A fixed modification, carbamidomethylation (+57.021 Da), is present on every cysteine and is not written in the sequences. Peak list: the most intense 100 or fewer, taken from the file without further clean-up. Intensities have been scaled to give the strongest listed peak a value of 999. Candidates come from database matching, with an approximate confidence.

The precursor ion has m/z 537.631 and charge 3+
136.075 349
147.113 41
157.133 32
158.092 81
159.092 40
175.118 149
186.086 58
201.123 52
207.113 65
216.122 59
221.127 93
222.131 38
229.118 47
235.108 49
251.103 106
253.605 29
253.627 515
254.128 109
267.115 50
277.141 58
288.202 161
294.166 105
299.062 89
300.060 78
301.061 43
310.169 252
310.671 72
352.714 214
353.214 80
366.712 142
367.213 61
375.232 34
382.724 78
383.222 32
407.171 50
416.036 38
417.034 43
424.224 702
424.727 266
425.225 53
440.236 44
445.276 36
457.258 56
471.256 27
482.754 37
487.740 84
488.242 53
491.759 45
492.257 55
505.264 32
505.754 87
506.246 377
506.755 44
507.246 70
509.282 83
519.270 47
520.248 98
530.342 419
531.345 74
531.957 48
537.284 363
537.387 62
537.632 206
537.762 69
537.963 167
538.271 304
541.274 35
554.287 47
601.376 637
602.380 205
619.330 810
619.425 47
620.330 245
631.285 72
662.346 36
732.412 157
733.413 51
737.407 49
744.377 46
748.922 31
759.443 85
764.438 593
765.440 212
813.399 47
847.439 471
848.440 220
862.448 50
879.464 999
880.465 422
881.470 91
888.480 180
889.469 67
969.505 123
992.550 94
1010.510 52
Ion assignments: 136.08: immonium Y | 158.09: y1-NH3 | 175.12: y1 | 201.12: int DL-CO | 207.11: int YA-CO | 229.12: int DL | 235.11: int YA | 253.63: b4^2+ | 254.13: b4^2+ isotope | 277.14: b2-NH3 | 288.20: y2 | 294.17: b2 | 310.17: b5^2+ | 310.67: b5^2+ isotope | 366.71: b6^2+ | 367.21: b6^2+ isotope | 382.72: y5^2+ | 383.22: y5^2+ isotope | 424.22: b7^2+ | 424.73: b7^2+ isotope | 425.23: b7^2+ 2nd isotope | 440.24: y6^2+ | 505.26: int LIDY | 505.75: b8^2+ | 506.25: b4 | 507.25: b4 isotope | 530.34: y3 | 531.35: y3 isotope | 531.96: parent-NH3^3+ | 537.63: parent^3+ | 537.96: parent^3+ isotope | 541.27: b9^2+ | 601.38: y4 | 602.38: y4 isotope | 619.33: b5 | 620.33: b5 isotope | 662.35: b10^2+ | 732.41: b6 | 733.41: b6 isotope | 737.41: y11^2+ | 764.44: y5 | 765.44: y5 isotope | 847.44: b7 | 848.44: b7 isotope | 862.45: y6-NH3 | 879.46: y6 | 880.47: y6 isotope | 881.47: y6 2nd isotope | 992.55: y7 | 1010.51: b8
Best candidate: HRPDLIDYAK[+114.0429]LR - 99%
Monoisotopic mass: 1609.8689 Da
Explained intensity: 75%
Bonds covered: 10 of 11
Taxon: Mus musculus
Observed mass: 1609.871 Da
Order taken from the database: P3-D4

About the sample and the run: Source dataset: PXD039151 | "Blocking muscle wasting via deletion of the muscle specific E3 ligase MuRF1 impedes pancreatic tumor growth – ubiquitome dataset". Sample source (organism): Mus musculus. Sample details: material: tibialis anterior muscle (pooled); extract: diGly (K-ε-GG) ubiquitin remnant peptide enrichment. The protease used was trypsin. Instrument = Orbitrap Fusion Lumos; fragmentation = HCD.